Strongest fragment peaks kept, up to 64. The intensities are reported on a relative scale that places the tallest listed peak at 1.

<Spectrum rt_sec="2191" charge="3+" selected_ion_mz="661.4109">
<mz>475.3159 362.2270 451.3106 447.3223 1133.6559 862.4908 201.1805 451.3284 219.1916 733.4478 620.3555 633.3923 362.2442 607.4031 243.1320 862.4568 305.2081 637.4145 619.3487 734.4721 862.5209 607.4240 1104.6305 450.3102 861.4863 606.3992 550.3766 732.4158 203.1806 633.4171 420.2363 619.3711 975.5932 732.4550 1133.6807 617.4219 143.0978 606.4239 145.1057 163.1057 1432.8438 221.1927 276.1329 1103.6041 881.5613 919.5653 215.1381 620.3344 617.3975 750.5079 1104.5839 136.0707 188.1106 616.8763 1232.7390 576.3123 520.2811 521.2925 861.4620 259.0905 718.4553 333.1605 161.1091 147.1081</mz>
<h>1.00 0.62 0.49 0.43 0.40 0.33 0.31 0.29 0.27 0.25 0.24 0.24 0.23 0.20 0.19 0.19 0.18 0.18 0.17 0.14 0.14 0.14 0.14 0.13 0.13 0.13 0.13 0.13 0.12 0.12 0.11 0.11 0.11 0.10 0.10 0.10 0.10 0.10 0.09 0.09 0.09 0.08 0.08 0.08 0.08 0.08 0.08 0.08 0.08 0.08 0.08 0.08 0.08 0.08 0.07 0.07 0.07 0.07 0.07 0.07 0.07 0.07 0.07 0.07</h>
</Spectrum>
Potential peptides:
* [+304.2054]-RPTLFVDVLSVK[+304.2054] (confident, 99%)
Molecular formula: C78[13C]14H156N22[15N]2O23; Monoisotopic mass: 1981.2186 Da; Backbone bonds with an ion: 6 of 11; Residues the ladder does not order: R1-F5, V6-D7
Ion assignments: 451.3106: y1, 550.3766: y2, 616.8763: b8++, 637.4145: y3, 750.5079: y4, 919.5653: b5, 1133.6559: b7, 1232.7390: b8, 1432.8438: b10

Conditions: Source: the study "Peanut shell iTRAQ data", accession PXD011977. The sample derives from Arachis hypogaea. Sample conditions: run type: fraction series; material: shell; extract: high-pH reversed-phase peptide fraction; itraq channels: mixed treatment conditions. Proteolysis: trypsin. Data acquired on TripleTOF 5600.